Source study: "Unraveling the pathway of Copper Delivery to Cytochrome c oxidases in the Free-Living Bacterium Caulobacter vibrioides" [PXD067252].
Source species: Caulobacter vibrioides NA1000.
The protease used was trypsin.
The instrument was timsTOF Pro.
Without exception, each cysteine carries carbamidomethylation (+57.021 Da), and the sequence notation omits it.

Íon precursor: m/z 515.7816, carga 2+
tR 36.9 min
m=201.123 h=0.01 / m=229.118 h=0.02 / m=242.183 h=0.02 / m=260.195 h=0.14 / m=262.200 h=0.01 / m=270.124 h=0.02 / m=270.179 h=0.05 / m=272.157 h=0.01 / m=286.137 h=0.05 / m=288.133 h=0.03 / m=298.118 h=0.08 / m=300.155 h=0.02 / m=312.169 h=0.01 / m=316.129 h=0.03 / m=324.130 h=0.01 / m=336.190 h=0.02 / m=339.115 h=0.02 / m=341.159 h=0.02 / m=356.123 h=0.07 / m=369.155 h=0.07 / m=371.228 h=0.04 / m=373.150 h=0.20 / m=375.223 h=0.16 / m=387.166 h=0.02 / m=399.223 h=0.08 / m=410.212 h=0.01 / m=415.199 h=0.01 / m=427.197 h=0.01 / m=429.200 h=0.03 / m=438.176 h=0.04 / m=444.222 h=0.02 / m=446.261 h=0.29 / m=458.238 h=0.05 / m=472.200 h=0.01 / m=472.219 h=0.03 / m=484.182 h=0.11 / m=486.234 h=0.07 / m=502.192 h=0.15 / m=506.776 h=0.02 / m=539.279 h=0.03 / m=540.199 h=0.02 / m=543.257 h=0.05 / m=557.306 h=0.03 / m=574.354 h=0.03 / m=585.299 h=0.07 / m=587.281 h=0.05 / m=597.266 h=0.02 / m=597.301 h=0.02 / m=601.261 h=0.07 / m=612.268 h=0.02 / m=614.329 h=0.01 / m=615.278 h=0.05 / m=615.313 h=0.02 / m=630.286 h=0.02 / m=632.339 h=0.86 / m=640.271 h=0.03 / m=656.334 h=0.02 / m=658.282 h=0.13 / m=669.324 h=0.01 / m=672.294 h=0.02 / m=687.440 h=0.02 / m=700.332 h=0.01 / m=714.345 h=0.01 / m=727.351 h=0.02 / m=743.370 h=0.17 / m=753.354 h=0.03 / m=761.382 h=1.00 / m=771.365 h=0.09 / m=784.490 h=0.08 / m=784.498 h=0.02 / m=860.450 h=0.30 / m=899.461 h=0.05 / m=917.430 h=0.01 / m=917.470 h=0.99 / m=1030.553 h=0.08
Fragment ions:
  201.123 internal-VE-CO
  229.118 internal-VE
  242.183 a3
  260.195 y2
  270.179 b3
  286.137 internal-GVE
  288.133 internal-EW-CO
  298.118 internal-EW-H2O
  300.155 internal-ADI
  316.129 internal-EW
  369.155 internal-EWA-H2O
  371.228 a4
  373.150 internal-WAD
  375.223 y3
  387.166 internal-EWA
  399.223 b4
  415.199 internal-VEW
  446.261 y4
  472.219 internal-GVEW
  486.234 internal-VEWA
  502.192 internal-EWAD
  506.776 prec-H2O++
  557.306 a5
  585.299 b5
  614.329 y5-H2O
  615.313 y5-NH3
  632.339 y5
  656.334 b6
  743.370 y6-H2O
  753.354 b7-H2O
  761.382 y6
  771.365 b7
  860.450 y7
  899.461 y8-H2O
  917.470 y8
  1030.553 prec
Proposed sequence: LGVEWADIK (confidence 99%)
Mass error: -0.8 ppm
Matched intensity: 81%
Bonds covered: 7 of 8
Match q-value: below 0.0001
Protein's organism: Caulobacter vibrioides
Order not fixed by the main ion series: I8-K9